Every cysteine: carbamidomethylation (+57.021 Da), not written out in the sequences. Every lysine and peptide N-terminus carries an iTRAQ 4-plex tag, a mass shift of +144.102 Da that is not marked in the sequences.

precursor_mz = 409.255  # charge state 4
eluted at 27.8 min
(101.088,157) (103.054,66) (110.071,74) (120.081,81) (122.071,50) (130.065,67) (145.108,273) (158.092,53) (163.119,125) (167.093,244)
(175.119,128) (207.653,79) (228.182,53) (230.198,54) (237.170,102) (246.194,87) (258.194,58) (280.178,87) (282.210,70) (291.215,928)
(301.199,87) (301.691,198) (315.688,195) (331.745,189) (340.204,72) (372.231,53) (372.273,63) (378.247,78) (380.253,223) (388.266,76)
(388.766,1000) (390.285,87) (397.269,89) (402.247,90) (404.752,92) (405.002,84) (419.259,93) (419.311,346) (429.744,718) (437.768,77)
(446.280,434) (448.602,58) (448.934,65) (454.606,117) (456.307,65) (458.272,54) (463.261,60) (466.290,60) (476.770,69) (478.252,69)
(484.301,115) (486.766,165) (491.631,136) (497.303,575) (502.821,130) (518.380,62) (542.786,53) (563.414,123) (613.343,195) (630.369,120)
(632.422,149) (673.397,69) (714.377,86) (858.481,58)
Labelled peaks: 145.108 [whole tag], 207.653 [b2^2], 230.198 [a1], 258.194 [b1], 282.210 [y2^2], 291.215 [y1], 315.688 [b4^2], 331.745 [y3^2], 372.231 [b5^2], 372.273 [int(VK)], 380.253 [y4-NH3^2], 388.766 [y4^2], 397.269 [b2-NH3], 404.752 [precursor-H2O^4], 405.002 [precursor-NH3^4], 429.744 [b6^2], 437.768 [y5-NH3^2], 446.280 [y5^2], 448.602 [b9^3], 448.934 [b9^3 13C], 478.252 [b7-NH3^2], 484.301 [b3-NH3], 486.766 [b7^2], 502.821 [y6^2], 563.414 [y2], 613.343 [b4-NH3], 630.369 [b4], 858.481 [b6]
Best match: LRSEIDNVKK
Certainty: 99%
Elemental formula: C63[13C]9H128N19[15N]3O20 | Matched intensity: 59% | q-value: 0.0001 | Protein match: Keratin, type II cytoskeletal 1 (KRT1, P04264) | Species: Homo sapiens | Observed mass: 1632.991 Da

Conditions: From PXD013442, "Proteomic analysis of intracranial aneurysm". Source organism: Homo sapiens. Experimental condition: material: brain vessel tissue; groups in itraq mix: control and three intracranial aneurysm subgroups (pooled). Cleaved with trypsin. Acquisition details: instrument LTQ Orbitrap, fragmentation HCD.